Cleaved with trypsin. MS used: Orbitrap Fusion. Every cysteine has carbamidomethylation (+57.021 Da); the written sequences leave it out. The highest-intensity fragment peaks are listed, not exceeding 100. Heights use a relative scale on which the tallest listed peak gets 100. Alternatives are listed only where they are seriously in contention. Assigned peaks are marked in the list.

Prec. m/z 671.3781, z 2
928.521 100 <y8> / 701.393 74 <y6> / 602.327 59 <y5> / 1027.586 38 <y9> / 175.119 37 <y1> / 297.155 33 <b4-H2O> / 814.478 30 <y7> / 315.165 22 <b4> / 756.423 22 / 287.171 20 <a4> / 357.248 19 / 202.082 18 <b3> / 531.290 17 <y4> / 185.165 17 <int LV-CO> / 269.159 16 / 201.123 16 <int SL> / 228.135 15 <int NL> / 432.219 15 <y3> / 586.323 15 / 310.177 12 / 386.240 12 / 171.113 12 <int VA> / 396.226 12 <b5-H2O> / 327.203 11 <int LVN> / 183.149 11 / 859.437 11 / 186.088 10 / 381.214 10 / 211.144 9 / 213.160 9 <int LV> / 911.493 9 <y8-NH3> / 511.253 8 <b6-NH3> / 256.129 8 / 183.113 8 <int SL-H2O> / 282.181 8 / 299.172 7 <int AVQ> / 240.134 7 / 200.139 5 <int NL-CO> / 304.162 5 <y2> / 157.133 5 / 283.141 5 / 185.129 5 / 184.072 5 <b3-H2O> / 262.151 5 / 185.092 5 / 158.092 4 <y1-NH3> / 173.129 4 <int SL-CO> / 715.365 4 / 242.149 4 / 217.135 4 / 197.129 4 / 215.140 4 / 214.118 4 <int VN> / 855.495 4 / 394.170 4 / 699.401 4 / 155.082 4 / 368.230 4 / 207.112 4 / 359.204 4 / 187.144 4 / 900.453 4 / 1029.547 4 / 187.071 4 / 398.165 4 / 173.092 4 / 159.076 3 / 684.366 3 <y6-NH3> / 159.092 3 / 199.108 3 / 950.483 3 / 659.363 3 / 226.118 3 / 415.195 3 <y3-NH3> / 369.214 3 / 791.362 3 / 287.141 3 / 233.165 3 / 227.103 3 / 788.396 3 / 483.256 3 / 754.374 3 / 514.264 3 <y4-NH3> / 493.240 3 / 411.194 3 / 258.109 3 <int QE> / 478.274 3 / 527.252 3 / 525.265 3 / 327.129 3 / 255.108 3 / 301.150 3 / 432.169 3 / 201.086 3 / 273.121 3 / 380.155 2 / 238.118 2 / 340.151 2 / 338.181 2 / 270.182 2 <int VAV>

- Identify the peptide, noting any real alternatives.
  GGSLVNLVAVQER (confidence 99%)
Likely also present: QTSDIGLGQSTAVGIGGDPIK (3+, m/z 672.02): 357.248 = y3, 432.169 = b4, 586.323 = y6, 699.401 = y7, 715.365 = b7, 756.423 = y8, 855.495 = y9